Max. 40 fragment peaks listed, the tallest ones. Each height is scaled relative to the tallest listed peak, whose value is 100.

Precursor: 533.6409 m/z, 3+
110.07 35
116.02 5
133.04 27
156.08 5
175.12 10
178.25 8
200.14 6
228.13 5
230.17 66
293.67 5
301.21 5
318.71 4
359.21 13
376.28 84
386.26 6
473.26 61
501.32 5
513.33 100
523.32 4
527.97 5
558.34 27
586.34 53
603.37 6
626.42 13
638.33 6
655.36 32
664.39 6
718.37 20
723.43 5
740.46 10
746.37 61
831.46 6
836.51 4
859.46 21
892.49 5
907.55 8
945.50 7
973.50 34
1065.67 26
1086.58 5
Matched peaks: 376.28 -> y1+, 513.33 -> y2+, 626.42 -> y3+, 740.46 -> y4+, 359.21 -> b1+, 473.26 -> b2+, 586.34 -> b3+, 746.37 -> b4+, 859.46 -> b5+, 973.50 -> b6+, 1086.58 -> b7+, 723.43 -> y4-NH3+, 558.34 -> a3+, 718.37 -> a4+, 831.46 -> a5+, 945.50 -> a6+, 527.97 -> precursor-NH3+++, 200.14 -> NL-CO internal, 228.13 -> NL internal, 110.07 -> imm H, 133.04 -> imm C(cam), 230.17 -> whole tag
Ranking: {"(tmt)-ENLC(cam)LNLHK(tmt)": 0.99}
Molecular formula: C64[13C]8H121N17[15N]2O19S
Cleavages seen: 8 of 8
Protein match: Apolipoprotein B-100 (APOB, P04114)
Protein positions: 4350-4358
Organism: Homo sapiens
Neutral mass: 1597.901 Da
Order taken from the database: none

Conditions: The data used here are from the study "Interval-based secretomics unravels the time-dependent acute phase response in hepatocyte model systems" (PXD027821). The sample analysed here came from Homo sapiens. The sample: material: secretome (cell culture supernatant). The protease here was trypsin. The measurements were made on Q Exactive.